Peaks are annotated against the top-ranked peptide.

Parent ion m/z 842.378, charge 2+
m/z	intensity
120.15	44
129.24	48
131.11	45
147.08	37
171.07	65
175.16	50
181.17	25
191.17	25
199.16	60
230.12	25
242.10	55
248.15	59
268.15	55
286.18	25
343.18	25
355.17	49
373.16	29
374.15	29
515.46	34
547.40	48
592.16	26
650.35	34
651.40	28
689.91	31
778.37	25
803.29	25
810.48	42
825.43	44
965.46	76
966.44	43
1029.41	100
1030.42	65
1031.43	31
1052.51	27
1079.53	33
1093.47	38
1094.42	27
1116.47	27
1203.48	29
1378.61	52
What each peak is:
175.16	y1+
191.17	a2+
286.18	y2-NH3+
374.15	y3+
547.40	y9++
592.16	y5+
1093.47	y9+
1094.42	y9+ M+1
Candidates:
#1 FAPTSSPEQM[Oxidation]AM[Oxidation]AQR (0.90)
Mods: oxidation on M10 and oxidation on M12 | Monoisotopic mass: 1682.7392 Da | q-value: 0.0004 | Protein match: Guanine deaminase (guaD, P76641) | Position in protein: 210-224 | Taxon: Escherichia coli | Neutral mass: 1682.741 Da | Stretches of unproven order: F1-S6, P7-M10, A11-M12, A13-Q14

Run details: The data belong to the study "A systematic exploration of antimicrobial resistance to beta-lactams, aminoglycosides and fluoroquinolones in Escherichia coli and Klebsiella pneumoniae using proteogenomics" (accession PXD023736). Taxon: Escherichia coli. Recorded for this sample: material: cell pellet; medium: Mueller-Hinton II broth; time: overnight culture. Protease used: trypsin. Mass spectrometer Orbitrap Fusion Lumos, fragmentation HCD. Fragments were measured at unit resolution, so match them within 0.5 m/z.